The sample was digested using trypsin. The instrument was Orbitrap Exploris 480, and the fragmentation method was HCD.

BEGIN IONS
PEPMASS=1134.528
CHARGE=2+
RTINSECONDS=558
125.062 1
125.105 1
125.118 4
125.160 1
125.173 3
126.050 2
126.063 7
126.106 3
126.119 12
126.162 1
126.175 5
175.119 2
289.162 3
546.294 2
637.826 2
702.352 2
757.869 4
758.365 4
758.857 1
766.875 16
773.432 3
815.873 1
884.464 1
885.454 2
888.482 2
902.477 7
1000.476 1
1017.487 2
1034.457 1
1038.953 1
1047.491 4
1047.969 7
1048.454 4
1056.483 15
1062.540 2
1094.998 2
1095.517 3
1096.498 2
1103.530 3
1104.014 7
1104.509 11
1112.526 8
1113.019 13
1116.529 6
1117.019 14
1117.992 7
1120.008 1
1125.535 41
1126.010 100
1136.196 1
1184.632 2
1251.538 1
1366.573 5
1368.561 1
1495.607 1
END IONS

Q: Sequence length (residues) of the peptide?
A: 19 residues.

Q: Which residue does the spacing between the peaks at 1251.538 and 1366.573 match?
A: The peaks are 115.035 apart, matching aspartate (D) with residue mass 115.027.

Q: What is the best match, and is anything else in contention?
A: TYSPTADEETRDEARKENR
Reliability: 99%

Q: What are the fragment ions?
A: 175.119: y1, 289.162: y2, 546.294: y4, 773.432: y6, 902.477: y7, 1017.487: y8, 637.826: y10++, 702.352: y11++, 766.875: y12++, 1251.538: b11, 1366.573: b12, 1495.607: b13, 1047.491: b18++, 884.464: y7-H2O, 885.454: y7-NH3, 1000.476: y8-NH3, 757.869: y12-H2O++, 758.365: y12-NH3++, 815.873: y13-NH3++, 1038.953: b18-NH3++, 1125.535: precursor-H2O++, 1126.010: precursor-NH3++

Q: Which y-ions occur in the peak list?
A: y1, y2, y4, y6, y7, y8, y10, y11 and y12.

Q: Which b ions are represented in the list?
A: b11, b12, b13 and b18.

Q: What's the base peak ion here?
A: m/z 1126.010 represents precursor-NH3++, namely the whole peptide after loss of ammonia.